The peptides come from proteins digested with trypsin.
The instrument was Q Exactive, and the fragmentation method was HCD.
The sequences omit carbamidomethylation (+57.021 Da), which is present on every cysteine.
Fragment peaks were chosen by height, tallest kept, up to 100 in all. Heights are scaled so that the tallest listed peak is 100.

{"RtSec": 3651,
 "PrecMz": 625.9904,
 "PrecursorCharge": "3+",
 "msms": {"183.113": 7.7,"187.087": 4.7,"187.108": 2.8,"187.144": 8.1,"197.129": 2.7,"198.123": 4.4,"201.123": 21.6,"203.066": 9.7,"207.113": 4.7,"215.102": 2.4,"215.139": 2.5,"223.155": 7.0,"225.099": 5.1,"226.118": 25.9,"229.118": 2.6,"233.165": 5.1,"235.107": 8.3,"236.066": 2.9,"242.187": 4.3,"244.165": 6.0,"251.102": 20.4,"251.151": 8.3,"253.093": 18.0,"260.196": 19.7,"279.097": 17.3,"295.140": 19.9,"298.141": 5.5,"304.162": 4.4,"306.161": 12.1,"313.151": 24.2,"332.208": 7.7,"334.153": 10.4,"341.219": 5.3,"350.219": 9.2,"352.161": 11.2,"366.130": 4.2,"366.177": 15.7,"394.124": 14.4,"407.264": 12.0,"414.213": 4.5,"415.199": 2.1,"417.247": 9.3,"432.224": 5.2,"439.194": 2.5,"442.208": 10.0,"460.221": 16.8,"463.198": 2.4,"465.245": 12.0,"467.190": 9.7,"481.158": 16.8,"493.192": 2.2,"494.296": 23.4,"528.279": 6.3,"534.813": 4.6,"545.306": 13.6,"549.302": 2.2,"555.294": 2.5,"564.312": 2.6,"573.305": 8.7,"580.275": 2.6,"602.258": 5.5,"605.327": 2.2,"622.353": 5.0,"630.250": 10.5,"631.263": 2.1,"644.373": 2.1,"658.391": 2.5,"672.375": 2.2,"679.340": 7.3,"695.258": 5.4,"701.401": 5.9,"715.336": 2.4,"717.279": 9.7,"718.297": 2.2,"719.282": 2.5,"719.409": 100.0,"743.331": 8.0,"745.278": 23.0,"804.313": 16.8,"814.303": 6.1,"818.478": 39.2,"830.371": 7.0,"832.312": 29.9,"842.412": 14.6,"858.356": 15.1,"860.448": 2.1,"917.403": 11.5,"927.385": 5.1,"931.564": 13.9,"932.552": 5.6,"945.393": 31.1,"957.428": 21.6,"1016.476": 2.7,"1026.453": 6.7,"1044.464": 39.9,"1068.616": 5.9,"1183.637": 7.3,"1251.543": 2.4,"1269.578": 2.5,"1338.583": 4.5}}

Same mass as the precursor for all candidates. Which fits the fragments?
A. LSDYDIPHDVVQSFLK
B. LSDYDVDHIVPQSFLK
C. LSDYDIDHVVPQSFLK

Candidate B. b and y ions matched: 5 for A, 12 for B and 7 for C.

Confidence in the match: firm
What each peak is:
719.409 → y6
818.478 → y7
945.393 → b8
313.151 → PQS internal
494.296 → y4
201.123 → b2
295.140 → PQS-H2O internal
260.196 → y2
481.158 → SDYD internal
460.221 → PQSF internal
366.177 → DHI internal
394.124 → DYD internal
931.564 → y8
407.264 → y3
465.245 → VDHI internal
917.403 → a8
352.161 → VDH internal
467.190 → DVDH internal
350.219 → HIV internal
573.305 → PQSFL internal
183.113 → b2-H2O
1183.637 → y10
701.401 → y6-H2O
1068.616 → y9
298.141 → b3-H2O
927.385 → b8-H2O
622.353 → y5
534.813 → y9++
242.187 → y2-H2O
366.130 → SDY internal
605.327 → y5-NH3
493.192 → DYDV internal